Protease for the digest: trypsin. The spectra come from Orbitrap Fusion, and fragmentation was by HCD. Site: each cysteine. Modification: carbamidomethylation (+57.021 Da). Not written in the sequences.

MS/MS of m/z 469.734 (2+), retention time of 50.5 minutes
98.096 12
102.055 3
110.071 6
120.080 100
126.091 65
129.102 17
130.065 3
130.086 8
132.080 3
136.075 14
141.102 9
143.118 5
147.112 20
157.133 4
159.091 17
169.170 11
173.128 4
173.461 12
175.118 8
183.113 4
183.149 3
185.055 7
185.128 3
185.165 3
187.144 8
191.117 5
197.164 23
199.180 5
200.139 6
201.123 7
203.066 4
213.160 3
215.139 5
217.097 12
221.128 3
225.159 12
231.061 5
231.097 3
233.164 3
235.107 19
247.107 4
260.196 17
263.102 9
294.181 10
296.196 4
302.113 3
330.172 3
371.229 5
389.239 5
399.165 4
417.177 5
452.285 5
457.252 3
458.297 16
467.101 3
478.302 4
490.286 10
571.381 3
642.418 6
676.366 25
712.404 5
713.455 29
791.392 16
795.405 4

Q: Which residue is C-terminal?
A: That is lysine (K).

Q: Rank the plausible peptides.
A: FDWTELK
Chance of being right: 99%
Alternative assignments: -

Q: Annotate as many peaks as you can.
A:
120.080	imm(F)
676.366	y5
147.112	y1
235.107	a2
159.091	imm(W)
260.196	y2
129.102	y1-H2O
791.392	y6
490.286	y4
263.102	b2
130.086	y1-NH3
417.177	int WTE
389.239	y3
371.229	y3-H2O
399.165	int WTE-H2O
330.172	y5-NH3 2+
102.055	imm(E)